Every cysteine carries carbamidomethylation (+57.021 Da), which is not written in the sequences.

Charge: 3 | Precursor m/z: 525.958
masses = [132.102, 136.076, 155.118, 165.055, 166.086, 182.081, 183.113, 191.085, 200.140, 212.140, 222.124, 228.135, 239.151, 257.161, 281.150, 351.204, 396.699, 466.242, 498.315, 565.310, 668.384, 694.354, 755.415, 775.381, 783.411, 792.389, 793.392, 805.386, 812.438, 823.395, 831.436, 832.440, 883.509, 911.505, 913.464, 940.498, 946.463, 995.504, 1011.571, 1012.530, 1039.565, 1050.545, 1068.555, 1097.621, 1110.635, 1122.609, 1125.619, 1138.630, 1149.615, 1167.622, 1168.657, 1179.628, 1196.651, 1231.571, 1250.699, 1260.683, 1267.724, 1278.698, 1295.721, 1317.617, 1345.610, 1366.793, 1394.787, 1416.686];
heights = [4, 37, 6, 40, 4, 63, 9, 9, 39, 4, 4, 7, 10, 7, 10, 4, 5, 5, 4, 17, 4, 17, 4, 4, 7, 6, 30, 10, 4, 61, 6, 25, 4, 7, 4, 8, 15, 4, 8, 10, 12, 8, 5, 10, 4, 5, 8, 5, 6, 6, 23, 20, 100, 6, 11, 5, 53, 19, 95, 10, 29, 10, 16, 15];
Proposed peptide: KQQKDNNRIAVVY - 99%
Theoretical neutral mass: 1574.8529 Da; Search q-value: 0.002; Protein: 2-oxoisovalerate dehydrogenase subunit alpha, mitochondrial (bckd-1A, O45924); Residues: 207-219; Protein's organism: Caenorhabditis elegans; Precursor neutral mass: 1574.852 Da; Order not shown by the fragments: K1-Q2, Q3-R8
Peaks accounted for: y1 = 182.081 | y2 = 281.150 | b2 = 257.161 | b8 = 1012.530 | b9 = 1125.619 | b10 = 1196.651 | b11 = 1295.721 | b12 = 1394.787 | b2-H2O = 239.151 | b8-NH3 = 995.504 | b10-NH3 = 1179.628 | b11-NH3 = 1278.698 | a9 = 1097.621 | a10 = 1168.657 | a11 = 1267.724 | a12 = 1366.793 | immonium Y = 136.076

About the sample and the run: Sample source (organism): Caenorhabditis elegans. Proteins were proteolysed with chymotrypsin.